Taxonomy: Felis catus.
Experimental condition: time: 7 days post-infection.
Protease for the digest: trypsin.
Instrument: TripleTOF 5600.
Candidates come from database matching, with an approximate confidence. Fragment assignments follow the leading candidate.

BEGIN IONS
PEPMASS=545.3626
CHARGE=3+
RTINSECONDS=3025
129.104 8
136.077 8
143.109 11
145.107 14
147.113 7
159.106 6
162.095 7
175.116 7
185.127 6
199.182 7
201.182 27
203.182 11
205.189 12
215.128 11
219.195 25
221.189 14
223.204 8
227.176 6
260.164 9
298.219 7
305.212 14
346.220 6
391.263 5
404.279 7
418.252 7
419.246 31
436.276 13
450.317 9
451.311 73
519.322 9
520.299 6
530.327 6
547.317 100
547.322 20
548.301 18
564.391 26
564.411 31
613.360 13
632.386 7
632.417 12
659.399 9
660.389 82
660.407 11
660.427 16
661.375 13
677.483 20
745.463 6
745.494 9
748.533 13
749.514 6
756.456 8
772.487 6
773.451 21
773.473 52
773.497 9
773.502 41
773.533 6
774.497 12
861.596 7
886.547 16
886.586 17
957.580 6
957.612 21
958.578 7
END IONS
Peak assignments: 451.311 y1 +K(itraq8); 564.411 y2 +L; 677.483 y3 +L; 748.533 y4 +A; 861.596 y5 +L; 547.317 b2 +(itraq8)-NQ; 660.389 b3 +L; 773.473 b4 +L; 957.612 b6 +LA; 756.456 b4-NH3; 391.263 a1; 519.322 a2; 185.127 internal-LA; 227.176 internal-LL; 305.212 intact tag
Putative peptide: (itraq8)-NQLLLALLK(itraq8) 0.99
Calculated mass: 1633.0752 Da
Error: -5.6 ppm
Share of listed intensity explained: 43%
Cleavages seen: 7 of 8
Protein: Phosphatidylinositol-3,4,5-trisphosphate dependent Rac exchange factor 1 (PREX1, A0ABI7ZDR8)
Location: 1292-1300
Species: Felis catus
Precursor neutral mass: 1633.066 Da
Stretches of unproven order: N1-Q2